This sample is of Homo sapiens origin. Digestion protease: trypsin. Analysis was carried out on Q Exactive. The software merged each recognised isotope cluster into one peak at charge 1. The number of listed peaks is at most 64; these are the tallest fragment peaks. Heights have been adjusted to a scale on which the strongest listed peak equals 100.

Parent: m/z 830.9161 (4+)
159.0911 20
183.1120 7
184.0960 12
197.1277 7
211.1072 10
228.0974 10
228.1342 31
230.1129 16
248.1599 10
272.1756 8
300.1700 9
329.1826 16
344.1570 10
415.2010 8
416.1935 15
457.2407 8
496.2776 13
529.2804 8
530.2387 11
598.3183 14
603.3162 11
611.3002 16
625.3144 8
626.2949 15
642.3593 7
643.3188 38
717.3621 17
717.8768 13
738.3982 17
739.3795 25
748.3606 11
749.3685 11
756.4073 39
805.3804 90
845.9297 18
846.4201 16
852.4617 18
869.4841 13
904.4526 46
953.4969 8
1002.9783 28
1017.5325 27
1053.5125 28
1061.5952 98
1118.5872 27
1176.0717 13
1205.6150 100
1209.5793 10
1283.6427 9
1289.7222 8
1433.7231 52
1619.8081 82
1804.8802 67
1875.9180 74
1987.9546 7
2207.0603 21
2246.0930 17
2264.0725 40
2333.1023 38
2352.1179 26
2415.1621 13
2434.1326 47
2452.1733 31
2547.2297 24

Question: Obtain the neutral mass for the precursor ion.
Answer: 3319.635 Da, the result of (m/z minus 1.00728) times 4.

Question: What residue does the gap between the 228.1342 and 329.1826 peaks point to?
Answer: The match is threonine (T): gap 101.0484, residue mass 101.0477.

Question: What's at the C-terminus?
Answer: The residue is lysine (K).

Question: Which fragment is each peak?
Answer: y2 +TK (248.1599), y4 +TF (496.2776), y5 +D (611.3002), y6 +H (748.3606), y7 +G (805.3804), y8 +V (904.4526), y9 +L (1017.5325), y10 +T (1118.5872), y11 +S (1205.6150), y11++ (603.3162), y12 +K(+100.02) (1433.7231), y12++ (717.3621), y13 +W (1619.8081), y14++ +A (845.9297), y15 +N (1804.8802), y16 +A (1875.9180), y17++ +E (1002.9783), y18++ +T (1053.5125), y19 +T (2207.0603), y20 +G (2264.0725), y21++ +S (1176.0717), y22 +T (2452.1733), b2 +IN (228.1342), b3 +T (329.1826), b4 +Q (457.2407), b5 +W (643.3188), b6 +L (756.4073), b7 +L (869.4841), y17-NH3 (1987.9546), y20-H2O (2246.0930), y21-H2O (2333.1023), y22-H2O (2434.1326), y23-H2O (2547.2297), b2-NH3 (211.1072), b5-H2O (625.3144), b5-NH3 (626.2949), b6-H2O (738.3982), b6-NH3 (739.3795), b7-NH3 (852.4617), b8-NH3 (953.4969), int TQ (230.1129), int WL-CO (272.1756), int WL (300.1700), int NTQ (344.1570), int TQW (416.1935), int TQWL (529.2804), int NTQW (530.2387), immonium W (159.0911)

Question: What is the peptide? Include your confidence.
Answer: INTQWLLTSGTTEANAWK(+100.02)STLVGHDTFTK
Confidence: 90%

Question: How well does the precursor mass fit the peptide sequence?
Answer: Computed m/z 830.9163, giving -0.2 ppm error.

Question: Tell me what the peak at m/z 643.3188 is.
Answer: m/z 643.3188 is identified as b5, representing the first 5 residues (INTQW), charge 1+.